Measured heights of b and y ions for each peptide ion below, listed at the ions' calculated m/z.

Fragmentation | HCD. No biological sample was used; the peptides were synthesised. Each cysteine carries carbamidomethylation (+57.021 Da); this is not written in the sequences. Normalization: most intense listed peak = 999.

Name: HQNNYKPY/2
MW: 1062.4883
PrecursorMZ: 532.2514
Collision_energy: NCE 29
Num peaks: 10
266.125 30 b2+
279.134 999 y2+
380.168 140 b3+
393.188 20 b6++
407.229 50 y3+
441.714 130 b7++
494.211 110 b4+
657.274 300 b5+
684.335 40 y5+
785.369 230 b6+

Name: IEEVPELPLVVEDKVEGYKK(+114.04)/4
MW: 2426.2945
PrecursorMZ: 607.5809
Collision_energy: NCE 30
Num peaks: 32
243.134 230 b2+
261.156 130 y1+
372.177 310 b3+
389.251 80 y2+
469.921 10 y11+++
471.245 310 b4+
483.274 40 y7++
539.966 619 y13+++
540.788 100 y8++
552.314 30 y3+
568.298 60 b5+
577.661 30 y14+++
605.309 150 y9++
609.336 150 y4+
653.026 330 y16+++
654.843 509 y10++
686.049 10 y17+++
697.340 280 b6+
704.378 769 y11++
738.378 160 y5+
760.920 350 y12++
809.446 999 y13++
810.424 589 b7+
837.446 100 y6+
865.988 100 y14++
930.509 30 y15++
965.541 40 y7+
979.036 140 y16++
1020.561 40 b9+
1080.568 40 y8+
1209.611 50 y9+
1308.679 30 y10+

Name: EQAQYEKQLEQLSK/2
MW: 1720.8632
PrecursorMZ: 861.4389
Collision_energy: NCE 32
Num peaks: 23
147.113 291 y1+
234.145 999 y2+
258.108 898 b2+
329.146 228 b3+
347.229 619 y3+
457.204 139 b4+
475.287 607 y4+
604.330 455 y5+
620.267 139 b5+
717.414 392 y6+
732.888 278 y12++
788.386 253 b13++
796.918 139 y13++
845.473 443 y7+
877.405 177 b7+
973.568 658 y8+
1005.464 164 b8+
1102.610 721 y9+
1118.548 228 b9+
1247.590 240 b10+
1265.674 873 y10+
1393.732 177 y11+
1464.769 405 y12+

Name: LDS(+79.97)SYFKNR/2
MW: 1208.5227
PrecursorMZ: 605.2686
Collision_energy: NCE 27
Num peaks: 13
175.119 200 y1+
229.118 270 b2+
289.162 380 y2+
396.117 150 b3+
407.714 310 y6++
417.257 579 y3+
491.213 599 y7++
548.727 290 y8++
564.325 999 y4+
727.389 460 y5+
814.421 779 y6+
981.419 130 y7+
1096.446 70 y8+

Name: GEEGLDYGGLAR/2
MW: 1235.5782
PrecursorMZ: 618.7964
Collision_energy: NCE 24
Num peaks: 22
175.119 60 y1+
187.071 649 b2+
246.156 100 y2+
316.114 190 b3+
359.240 40 y3+
373.135 100 b4+
416.262 120 y4+
432.732 20 y8++
473.283 579 y5+
486.219 190 b5+
525.764 290 y10++
590.286 20 y11++
601.246 90 b6+
636.346 509 y6+
751.373 999 y7+
764.310 80 b7+
821.331 20 b8+
864.457 190 y8+
921.479 539 y9+
991.437 20 b10+
1050.521 210 y10+
1062.474 10 b11+

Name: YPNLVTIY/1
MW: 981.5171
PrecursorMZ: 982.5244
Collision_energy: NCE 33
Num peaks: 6
261.123 260 b2+
375.166 779 b3+
488.250 999 b4+
587.319 460 b5+
688.366 290 b6+
801.451 70 b7+

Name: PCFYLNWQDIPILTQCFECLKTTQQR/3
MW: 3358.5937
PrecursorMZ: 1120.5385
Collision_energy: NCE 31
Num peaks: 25
175.119 230 y1+
258.091 509 b2+
405.159 490 b3+
532.284 80 y4+
568.222 360 b4+
633.331 280 y5+
681.307 210 b5+
761.426 230 y6+
795.349 220 b6+
850.398 110 y13++
906.940 290 y14++
1012.009 999 y16++
1034.541 220 y8+
1068.551 210 y17++
1126.064 100 y18++
1163.584 200 y9+
1190.093 70 y19++
1224.514 200 b9+
1283.133 180 y20++
1310.652 210 y10+
1337.598 90 b10+
1340.155 80 y21++
1470.683 330 y11+
1699.789 80 y13+
1812.873 70 y14+

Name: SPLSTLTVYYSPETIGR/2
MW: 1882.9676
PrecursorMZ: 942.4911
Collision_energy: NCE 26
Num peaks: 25
175.119 20 y1+
185.092 90 b2+
232.140 80 y2+
298.176 170 b3+
345.224 20 y3+
385.208 130 b4+
446.272 40 y4+
486.256 70 b5+
599.340 160 b6+
672.367 250 y6+
700.388 120 b7+
759.400 380 y7+
799.456 90 b8+
898.975 20 y16++
922.463 440 y8+
962.519 50 b9+
1085.526 999 y9+
1125.583 30 b10+
1184.595 360 y10+
1212.615 20 b11+
1285.642 649 y11+
1398.726 190 y12+
1499.774 130 y13+
1586.806 130 y14+
1699.890 30 y15+

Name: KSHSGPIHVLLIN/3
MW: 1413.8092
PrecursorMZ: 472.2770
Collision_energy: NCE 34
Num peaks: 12
133.061 979 y1+
216.134 20 b2+
246.145 50 y2+
353.193 20 b3+
422.725 889 b8++
472.259 999 b9++
528.801 799 b10++
585.343 270 b11++
641.885 10 b12++
707.383 70 b7+
844.442 40 b8+
943.511 20 b9+

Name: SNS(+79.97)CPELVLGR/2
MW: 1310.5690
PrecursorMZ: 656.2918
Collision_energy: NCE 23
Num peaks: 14
175.119 60 y1+
202.082 190 b2+
232.140 360 y2+
345.224 589 y3+
369.081 100 b3+
444.293 330 y4+
472.255 60 y8++
529.111 190 b4+
557.377 110 y5+
686.420 70 y6+
783.472 999 y7+
943.503 190 y8+
967.359 80 b8+
1110.501 170 y9+

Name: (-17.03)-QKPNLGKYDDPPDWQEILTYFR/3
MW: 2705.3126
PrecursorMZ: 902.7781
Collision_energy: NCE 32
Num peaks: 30
175.119 290 y1+
240.134 280 b2+
322.187 120 y2+
451.230 80 b4+
485.251 220 y3+
514.264 80 b9++
564.314 210 b5+
571.777 90 b10++
586.298 470 y4+
620.304 50 b11++
621.336 80 b6+
668.830 40 b12++
699.382 679 y5+
726.344 140 b13++
734.367 120 y11++
749.430 80 b7+
782.893 999 y12++
812.466 559 y6+
819.383 80 b14++
912.494 60 b8+
941.509 799 y7+
947.934 70 b16++
1027.521 160 b9+
1069.568 480 y8+
1142.548 649 b10+
1255.647 280 y9+
1370.674 160 y10+
1451.680 130 b13+
1467.727 250 y11+
1564.779 170 y12+

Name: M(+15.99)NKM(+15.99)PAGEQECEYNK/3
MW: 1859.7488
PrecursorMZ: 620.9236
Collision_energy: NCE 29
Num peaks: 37
147.113 270 y1+
261.156 430 y2+
262.086 230 b2+
269.112 210 b4++
317.638 350 b5++
353.157 330 b6++
357.150 110 y5++
381.667 180 b7++
390.181 430 b3+
421.671 20 y6++
424.219 480 y3+
446.189 320 b8++
485.700 120 y7++
510.218 210 b9++
537.216 999 b4+
550.222 20 y8++
553.262 330 y4+
574.739 110 b10++
614.251 110 y10++
654.755 40 b11++
662.777 260 y11++
705.306 300 b6+
713.292 979 y5+
719.276 50 b12++
736.295 70 y12++
762.327 190 b7+
800.343 90 y13++
842.335 999 y6+
857.364 60 y14++
891.370 230 b8+
970.393 579 y7+
1019.428 40 b9+
1099.436 130 y8+
1148.471 40 b10+
1156.458 909 y9+
1227.495 70 y10+
1324.547 100 y11+

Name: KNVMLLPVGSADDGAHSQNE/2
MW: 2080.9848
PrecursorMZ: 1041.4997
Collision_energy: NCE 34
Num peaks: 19
148.060 50 y1+
243.145 340 b2+
262.103 120 y2+
342.214 390 b3+
390.162 80 y3+
473.254 250 b4+
477.194 60 y4+
586.338 759 b5+
614.253 619 y5+
685.290 90 y6+
699.422 999 b6+
742.311 420 y7+
857.338 200 y8+
972.365 100 y9+
1043.402 50 y10+
1187.456 200 y12+
1286.524 40 y13+
1383.577 599 y14+
1496.661 80 y15+